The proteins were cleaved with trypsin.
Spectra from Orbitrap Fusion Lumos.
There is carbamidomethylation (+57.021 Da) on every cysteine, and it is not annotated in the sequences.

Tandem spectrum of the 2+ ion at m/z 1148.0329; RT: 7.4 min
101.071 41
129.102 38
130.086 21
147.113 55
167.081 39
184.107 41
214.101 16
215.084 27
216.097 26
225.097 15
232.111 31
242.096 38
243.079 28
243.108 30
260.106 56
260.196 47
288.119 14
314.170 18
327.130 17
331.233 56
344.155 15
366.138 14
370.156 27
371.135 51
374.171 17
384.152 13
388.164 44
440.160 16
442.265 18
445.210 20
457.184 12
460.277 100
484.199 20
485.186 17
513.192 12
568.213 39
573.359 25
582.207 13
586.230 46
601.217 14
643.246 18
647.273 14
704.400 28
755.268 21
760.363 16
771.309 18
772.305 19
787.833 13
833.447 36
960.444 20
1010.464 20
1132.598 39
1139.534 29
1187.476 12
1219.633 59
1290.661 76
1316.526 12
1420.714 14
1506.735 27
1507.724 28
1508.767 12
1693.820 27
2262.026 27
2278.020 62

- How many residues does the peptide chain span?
  21 residues long.

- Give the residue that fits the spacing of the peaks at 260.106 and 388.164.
  The distance between the peaks is 128.058, which fits the residue mass of glutamine (Q), 128.059.

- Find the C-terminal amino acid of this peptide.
  Lysine (K)

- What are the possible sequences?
  QMQNTGESEASGNKEMIEALK
Conf.: high, 99%

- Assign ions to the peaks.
  147.113 y1; 260.196 y2; 331.233 y3; 460.277 y4; 573.359 y5; 704.400 y6; 833.447 y7; 1132.598 y10; 1219.633 y11; 1290.661 y12; 1506.735 y14; 260.106 b2; 388.164 b3; 129.102 y1-H2O; 130.086 y1-NH3; 442.265 y4-H2O; 242.096 b2-H2O; 243.079 b2-NH3; 370.156 b3-H2O; 371.135 b3-NH3; 484.199 b4-H2O; 586.230 b5-NH3; 643.246 b6-NH3; 771.309 b7-H2O; 1316.526 b13-H2O; 101.071 a1; 232.111 a2; 216.097 internal-NT; 243.108 internal-QN; 288.119 internal-TGE; 314.170 internal-IEA; 344.155 internal-QNT; 374.171 internal-EMI; 445.210 internal-MIEA

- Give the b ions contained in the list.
  b2 and b3.